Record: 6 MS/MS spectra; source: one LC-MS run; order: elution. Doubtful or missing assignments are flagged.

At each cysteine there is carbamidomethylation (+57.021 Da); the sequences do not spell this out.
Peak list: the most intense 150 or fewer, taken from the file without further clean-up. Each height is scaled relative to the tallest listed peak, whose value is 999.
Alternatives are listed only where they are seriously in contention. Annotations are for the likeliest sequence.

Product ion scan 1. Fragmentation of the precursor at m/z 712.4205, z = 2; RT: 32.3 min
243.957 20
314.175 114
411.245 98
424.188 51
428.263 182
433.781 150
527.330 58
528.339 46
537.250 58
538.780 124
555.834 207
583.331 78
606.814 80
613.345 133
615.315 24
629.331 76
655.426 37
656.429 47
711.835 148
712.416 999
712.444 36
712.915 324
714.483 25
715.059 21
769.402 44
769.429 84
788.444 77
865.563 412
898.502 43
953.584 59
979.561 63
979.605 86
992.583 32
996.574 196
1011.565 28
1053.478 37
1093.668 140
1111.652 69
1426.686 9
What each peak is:
314.175	b3
428.263	y4
527.330	y5
555.834	y11(2+)
613.345	y12(2+)
655.426	y6
712.416	p(2+)
712.915	p(2+) 13C
769.402	b8
865.563	y8
992.583	y10-NH3
996.574	b10
Call: VVN(deam)TGSPIKVPVGR
Match confidence: moderate, 80%

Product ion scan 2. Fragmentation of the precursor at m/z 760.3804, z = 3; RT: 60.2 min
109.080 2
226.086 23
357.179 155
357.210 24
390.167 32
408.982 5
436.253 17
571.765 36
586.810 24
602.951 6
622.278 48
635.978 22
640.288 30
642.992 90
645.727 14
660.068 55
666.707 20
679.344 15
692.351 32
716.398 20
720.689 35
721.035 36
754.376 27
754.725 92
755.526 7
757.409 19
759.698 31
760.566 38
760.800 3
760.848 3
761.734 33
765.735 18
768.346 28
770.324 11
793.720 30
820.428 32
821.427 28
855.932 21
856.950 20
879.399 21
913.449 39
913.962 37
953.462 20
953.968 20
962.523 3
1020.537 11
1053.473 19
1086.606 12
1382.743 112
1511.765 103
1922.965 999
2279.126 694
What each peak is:
226.086	b2-H2O
357.179	b3
436.253	y7(2+)
586.810	y9(2+)
622.278	b6-H2O
640.288	b6
754.376	p-H2O(3+)
768.346	b7
820.428	y13(2+)
855.932	y14(2+)
879.399	b8-H2O
913.449	y15(2+)
953.462	y16-NH3(2+)
953.968	y16-NH3(2+) 13C
1382.743	y11
1511.765	y12
1922.965	y16
2279.126	p
Call: ENLPDAQEPLWDRAPLMQR
Match confidence: strong, 90%
Calculated mass: 2278.1165 Da
Precursor error: +1.3 ppm
Bonds covered: 8 of 18
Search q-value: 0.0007
Source protein: NADH dehydrogenase [ubiquinone] 1 alpha subcomplex assembly factor 3 (CHLRE_12g496800v5, A0A2K3D3H9)
Protein's organism: Chlamydomonas reinhardtii

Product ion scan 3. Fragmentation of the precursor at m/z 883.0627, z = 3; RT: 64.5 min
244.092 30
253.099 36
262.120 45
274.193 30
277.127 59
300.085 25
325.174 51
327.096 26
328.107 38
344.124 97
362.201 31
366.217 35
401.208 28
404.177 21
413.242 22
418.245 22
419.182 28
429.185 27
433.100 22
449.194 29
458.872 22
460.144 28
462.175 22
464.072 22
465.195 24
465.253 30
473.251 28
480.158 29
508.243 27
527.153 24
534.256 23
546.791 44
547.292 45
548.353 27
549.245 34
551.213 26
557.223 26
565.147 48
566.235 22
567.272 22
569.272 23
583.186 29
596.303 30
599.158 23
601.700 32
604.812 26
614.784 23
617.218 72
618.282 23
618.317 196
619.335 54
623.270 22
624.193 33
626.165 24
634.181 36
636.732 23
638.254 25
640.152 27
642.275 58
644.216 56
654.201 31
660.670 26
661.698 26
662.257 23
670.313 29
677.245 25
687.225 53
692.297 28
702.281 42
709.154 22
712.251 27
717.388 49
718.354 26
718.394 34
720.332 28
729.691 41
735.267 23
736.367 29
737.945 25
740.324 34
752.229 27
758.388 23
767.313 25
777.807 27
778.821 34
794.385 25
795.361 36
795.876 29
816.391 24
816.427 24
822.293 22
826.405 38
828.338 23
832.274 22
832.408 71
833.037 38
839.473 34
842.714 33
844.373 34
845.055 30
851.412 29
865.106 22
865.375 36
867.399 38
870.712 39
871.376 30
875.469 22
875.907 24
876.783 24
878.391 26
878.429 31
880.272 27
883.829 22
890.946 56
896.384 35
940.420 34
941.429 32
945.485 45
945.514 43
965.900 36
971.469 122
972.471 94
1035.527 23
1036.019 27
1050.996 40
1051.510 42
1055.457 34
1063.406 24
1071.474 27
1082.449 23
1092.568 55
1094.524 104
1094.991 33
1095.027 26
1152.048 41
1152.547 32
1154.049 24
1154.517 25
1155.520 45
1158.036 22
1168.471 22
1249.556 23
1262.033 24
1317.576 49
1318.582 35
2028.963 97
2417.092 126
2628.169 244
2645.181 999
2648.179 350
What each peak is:
327.096	b3-NH3
344.124	b3
401.208	y3-NH3
418.245	y3
473.251	y8(2+)
546.791	y9(2+)
547.292	y4
617.218	b6
618.317	y5
687.225	b7-NH3
717.388	y6
718.394	y6 13C
777.807	b13(2+)
832.408	y7
945.514	y8
1050.996	y17(2+)
1092.568	y9
1094.524	y18(2+)
1095.027	y18(2+) 13C
1152.048	y19(2+)
1152.547	y19(2+) 13C
Call: NNDDSASYKEWQ(deam)DFLDVAEKDR selected as M+1
Match confidence: strong, 90%
Calculated mass: 2645.1518 Da
Bonds covered: 11 of 21
Source protein: Mitochondrial NADH:ubiquinone oxidoreductase 16 kDa subunit (CHLRE_08g378050v5, Q6QAY0)
Protein's organism: Chlamydomonas reinhardtii

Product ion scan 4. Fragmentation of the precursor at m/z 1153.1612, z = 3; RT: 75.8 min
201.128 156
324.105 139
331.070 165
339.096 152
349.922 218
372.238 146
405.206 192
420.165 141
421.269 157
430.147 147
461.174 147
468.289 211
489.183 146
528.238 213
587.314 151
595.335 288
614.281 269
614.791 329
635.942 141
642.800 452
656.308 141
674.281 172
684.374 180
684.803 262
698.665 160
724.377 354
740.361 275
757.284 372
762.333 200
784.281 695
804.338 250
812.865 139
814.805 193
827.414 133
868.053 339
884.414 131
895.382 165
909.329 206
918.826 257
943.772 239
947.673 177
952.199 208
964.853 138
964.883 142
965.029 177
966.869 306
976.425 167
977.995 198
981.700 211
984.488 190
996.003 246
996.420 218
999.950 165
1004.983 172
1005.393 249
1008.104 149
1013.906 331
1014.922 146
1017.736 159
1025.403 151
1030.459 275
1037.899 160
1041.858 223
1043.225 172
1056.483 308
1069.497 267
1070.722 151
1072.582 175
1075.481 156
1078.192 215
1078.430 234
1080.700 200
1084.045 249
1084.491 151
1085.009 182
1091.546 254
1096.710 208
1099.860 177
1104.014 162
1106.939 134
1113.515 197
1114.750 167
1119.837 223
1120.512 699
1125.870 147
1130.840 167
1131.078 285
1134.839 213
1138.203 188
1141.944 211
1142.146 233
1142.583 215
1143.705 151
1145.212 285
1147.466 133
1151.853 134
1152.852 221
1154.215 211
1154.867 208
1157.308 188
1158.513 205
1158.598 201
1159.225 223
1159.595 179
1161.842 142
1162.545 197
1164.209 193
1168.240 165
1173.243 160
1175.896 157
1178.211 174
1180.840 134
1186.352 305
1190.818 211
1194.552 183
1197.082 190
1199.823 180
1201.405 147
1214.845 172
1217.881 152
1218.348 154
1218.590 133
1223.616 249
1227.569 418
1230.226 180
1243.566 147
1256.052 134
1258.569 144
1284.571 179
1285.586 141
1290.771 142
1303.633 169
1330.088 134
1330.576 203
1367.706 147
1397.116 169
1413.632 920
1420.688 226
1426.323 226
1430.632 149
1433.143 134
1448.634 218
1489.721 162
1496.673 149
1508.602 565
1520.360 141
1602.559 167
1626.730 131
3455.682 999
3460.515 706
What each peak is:
405.206	y3
614.281	y10(2+)
642.800	y11(2+)
740.361	y6
1075.481	y19-H2O(2+)
1084.491	y19(2+)
1201.405	b9-NH3
1227.569	y10
1284.571	y11
1413.632	y12
1430.632	y25(2+)
Call: CIYCGFCQEACPVDAIVEGPNFEFSTETR selected as M+1
Match confidence: weak, 55%

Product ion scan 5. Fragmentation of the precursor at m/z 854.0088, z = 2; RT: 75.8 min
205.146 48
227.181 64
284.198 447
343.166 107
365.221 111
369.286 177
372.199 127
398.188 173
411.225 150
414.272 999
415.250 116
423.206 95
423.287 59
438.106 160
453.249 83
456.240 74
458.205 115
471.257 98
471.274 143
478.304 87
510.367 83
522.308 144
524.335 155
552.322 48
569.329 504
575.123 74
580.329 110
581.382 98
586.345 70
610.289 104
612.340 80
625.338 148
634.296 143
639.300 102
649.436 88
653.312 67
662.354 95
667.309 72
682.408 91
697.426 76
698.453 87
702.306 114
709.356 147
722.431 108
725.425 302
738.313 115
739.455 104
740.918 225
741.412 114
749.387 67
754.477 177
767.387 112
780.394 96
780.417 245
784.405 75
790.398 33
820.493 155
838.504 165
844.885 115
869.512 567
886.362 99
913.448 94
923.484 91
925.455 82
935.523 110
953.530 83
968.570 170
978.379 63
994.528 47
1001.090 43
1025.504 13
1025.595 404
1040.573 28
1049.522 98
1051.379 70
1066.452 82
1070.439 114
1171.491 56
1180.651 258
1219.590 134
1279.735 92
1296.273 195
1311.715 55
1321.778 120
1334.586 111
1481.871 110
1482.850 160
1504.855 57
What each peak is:
284.198	b3
414.272	y4
569.329	b6
682.408	b7
740.918	y16(2+)
754.477	y8
820.493	b9-H2O
838.504	b9
869.512	y9
935.523	b10-H2O
953.530	b10
968.570	y10
1025.595	y11
1180.651	b13
Call: ILGLGDLGVN(deam)GLGIPIGK
Match confidence: very strong, 99%
Calculated mass: 1705.9978 Da
Precursor error: +3.1 ppm
Bonds covered: 9 of 17
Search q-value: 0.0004
Source protein: Malic enzyme (CHLRE_06g268750v5, A0A2K3DN65)
Protein's organism: Chlamydomonas reinhardtii

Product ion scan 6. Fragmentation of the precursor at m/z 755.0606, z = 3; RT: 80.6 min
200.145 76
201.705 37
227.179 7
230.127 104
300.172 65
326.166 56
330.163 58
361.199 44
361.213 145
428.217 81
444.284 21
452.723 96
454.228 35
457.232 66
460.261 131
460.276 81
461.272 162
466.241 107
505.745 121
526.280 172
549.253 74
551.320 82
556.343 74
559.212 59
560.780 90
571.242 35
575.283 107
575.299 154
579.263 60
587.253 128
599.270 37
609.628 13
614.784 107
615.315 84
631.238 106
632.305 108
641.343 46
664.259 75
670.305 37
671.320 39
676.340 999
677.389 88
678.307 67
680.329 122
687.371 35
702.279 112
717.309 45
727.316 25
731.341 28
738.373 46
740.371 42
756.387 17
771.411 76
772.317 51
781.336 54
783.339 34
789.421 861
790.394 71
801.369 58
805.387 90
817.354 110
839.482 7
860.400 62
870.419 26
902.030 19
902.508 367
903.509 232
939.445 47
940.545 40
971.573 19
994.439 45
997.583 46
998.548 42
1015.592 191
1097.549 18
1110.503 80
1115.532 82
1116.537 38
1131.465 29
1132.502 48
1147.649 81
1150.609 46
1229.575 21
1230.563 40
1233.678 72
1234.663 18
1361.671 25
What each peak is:
330.163	y5-NH3(2+)
361.199	y2
428.217	b4
457.232	internal-EVLD
460.261	y3
575.299	y4
676.340	y5
687.371	y12-H2O(2+)
738.373	b7-NH3
771.411	y6-H2O
789.421	y6
870.419	b8
902.508	y7
903.509	y7 13C
939.445	b9-H2O
997.583	y8-H2O
998.548	y8-NH3
1015.592	y8
1115.532	b11
1116.537	b11 13C
1233.678	y10
Call: NLAEVLDDSASMLLLTDVWR selected as M+2
Match confidence: very strong, 99%
Calculated mass: 2260.1409 Da
Bonds covered: 11 of 19
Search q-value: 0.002
Source protein: NADH:ubiquinone oxidoreductase subunit 8 (CHLRE_12g496750v5, Q6V9B1)
Protein's organism: Chlamydomonas reinhardtii

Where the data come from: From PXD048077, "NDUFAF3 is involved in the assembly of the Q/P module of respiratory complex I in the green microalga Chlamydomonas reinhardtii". In terms of species, the sample is from Chlamydomonas reinhardtii. The study asks how mitochondrial complex I, including the ferredoxin bridge and carbonic anhydrase domain, is assembled in Chlamydomonas reinhardtii, focusing on the assembly factor NDUFAF3. Mitochondria from a strain with C-terminally 3xFLAG-tagged NDUFAF3 were used for anti-FLAG immunoprecipitations, compared with wild-type mitochondria. Protein G immunoprecipitations with or without TYKY antibodies were also run, and interacting proteins were identified by mass spectrometry. Experimental condition: material: purified mitochondria; extract: immunoprecipitation eluate. enzyme=trypsin. The experiment used Q Exactive as its mass spectrometer.